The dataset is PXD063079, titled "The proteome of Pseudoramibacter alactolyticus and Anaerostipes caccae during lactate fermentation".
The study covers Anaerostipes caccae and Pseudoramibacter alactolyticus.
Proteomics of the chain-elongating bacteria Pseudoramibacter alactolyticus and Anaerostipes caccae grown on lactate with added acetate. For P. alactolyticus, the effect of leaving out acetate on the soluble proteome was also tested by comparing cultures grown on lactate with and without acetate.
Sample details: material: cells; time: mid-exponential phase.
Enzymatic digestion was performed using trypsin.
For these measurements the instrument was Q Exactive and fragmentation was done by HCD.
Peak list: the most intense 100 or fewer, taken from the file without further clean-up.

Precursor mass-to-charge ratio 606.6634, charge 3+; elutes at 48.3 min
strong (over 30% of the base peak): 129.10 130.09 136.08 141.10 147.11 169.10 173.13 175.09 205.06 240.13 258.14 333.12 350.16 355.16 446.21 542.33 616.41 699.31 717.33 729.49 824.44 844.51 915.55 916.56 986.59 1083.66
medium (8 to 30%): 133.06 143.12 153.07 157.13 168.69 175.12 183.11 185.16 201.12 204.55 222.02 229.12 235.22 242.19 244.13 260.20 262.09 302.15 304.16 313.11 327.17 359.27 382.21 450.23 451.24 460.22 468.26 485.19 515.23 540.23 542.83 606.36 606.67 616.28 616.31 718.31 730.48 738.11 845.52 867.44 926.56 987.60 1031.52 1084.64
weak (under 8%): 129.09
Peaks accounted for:
915.55	y9
616.41	y6
542.33	y11^2
129.10	y1-H2O
986.59	y10
355.16	internal PAAD
446.21	b5
844.51	y8
333.12	b4
1083.66	y11
169.10	internal PA
729.49	y7
240.13	internal PAA
147.11	y1
141.10	internal PA-CO
130.09	y1-NH3
717.33	b8-H2O
173.13	internal LS-CO
205.06	b2
916.56	y9 isotope
258.14	internal LGS
260.20	y2
987.60	y10 isotope
201.12	internal LS
382.21	b5-CH4SO
845.52	y8 isotope
359.27	y3
542.83	y11^2 isotope
515.23	b6-H2O
262.09	b3
242.19	y2-H2O
229.12	internal DL
616.28	b7-H2O
183.11	internal LS-H2O
Plausible peptides:
1. M[+15.9949]GGALSTTPAADLGSIVIK (secure, 99%)
Modifications: oxidation on M1
Chemical formula: C78H136N20O27S
Theoretical neutral mass: 1816.9605 Da
Error: +4.4 ppm
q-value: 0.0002
Source protein: Acetyl-CoA acetyltransferase (ANACAC_00256, B0M9N4)
Location: 18-36
Taxon: Anaerostipes caccae
Measured neutral mass: 1816.968 Da
Order not shown by the fragments: M1-G2, S6-T8, G14-I16